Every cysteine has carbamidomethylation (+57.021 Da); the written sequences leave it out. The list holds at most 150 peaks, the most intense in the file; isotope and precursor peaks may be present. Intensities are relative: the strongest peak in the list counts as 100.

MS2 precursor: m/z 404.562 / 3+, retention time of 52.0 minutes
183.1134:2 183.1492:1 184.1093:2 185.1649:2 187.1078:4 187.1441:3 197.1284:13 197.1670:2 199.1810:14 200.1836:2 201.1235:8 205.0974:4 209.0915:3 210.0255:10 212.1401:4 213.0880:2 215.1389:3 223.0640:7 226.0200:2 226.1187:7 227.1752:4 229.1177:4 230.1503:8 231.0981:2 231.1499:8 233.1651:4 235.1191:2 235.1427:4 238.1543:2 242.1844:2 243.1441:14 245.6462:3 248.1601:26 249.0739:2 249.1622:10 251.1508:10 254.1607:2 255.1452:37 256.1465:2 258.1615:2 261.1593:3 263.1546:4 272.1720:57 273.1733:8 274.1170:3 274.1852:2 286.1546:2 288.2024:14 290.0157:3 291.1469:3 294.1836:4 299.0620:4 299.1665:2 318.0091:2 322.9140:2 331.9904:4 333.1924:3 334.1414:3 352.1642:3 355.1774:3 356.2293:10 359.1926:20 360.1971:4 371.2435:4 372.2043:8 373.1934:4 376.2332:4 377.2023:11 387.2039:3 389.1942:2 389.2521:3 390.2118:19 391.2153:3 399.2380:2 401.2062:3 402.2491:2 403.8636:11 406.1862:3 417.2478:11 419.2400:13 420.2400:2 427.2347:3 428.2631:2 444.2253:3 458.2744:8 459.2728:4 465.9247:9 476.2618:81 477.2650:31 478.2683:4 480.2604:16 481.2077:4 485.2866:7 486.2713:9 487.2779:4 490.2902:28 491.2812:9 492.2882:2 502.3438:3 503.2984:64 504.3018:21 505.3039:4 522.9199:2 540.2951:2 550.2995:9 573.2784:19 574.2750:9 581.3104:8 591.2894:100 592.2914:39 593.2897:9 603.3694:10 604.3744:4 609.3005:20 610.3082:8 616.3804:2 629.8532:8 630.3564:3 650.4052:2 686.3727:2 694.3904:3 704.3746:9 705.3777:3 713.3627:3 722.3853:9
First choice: KFGFEIIETK
Confidence: almost certain, 99%
Lower-ranked matches: n/a
Mods: none; Molecular formula: C58H90N12O16; Monoisotopic mass: 1210.6598 Da; Explained intensity: 32%; Bonds covered: 6 of 9; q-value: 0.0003; Protein: N-alpha-acetyltransferase 50 (NAA50, Q9GZZ1); Position in protein: 126-135; Protein's organism: Homo sapiens; Neutral mass: 1210.664 Da; Order taken from the database: K1-G3, T9-K10
Peak assignments:
230.1503	y2-H2O
245.6462	y4++
248.1601	y2
249.1622	y2 isotope
258.1615	b2-H2O
333.1924	b3
334.1414	int. GFE
352.1642	int. FGF
359.1926	y3-H2O
360.1971	y3-H2O isotope
377.2023	y3
480.2604	b4
481.2077	int. FGFE
490.2902	y4
581.3104	a5
591.2894	b5-H2O
592.2914	b5-H2O isotope
593.2897	b5-H2O 2nd isotope
603.3694	y5
604.3744	y5 isotope
609.3005	b5
610.3082	b5 isotope
694.3904	a6
704.3746	b6-H2O
705.3777	b6-H2O isotope
722.3853	b6

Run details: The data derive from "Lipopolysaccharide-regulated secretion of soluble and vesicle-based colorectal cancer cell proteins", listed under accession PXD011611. The sample derives from Homo sapiens. For digestion, trypsin was used. These are HCD spectra acquired on Q Exactive.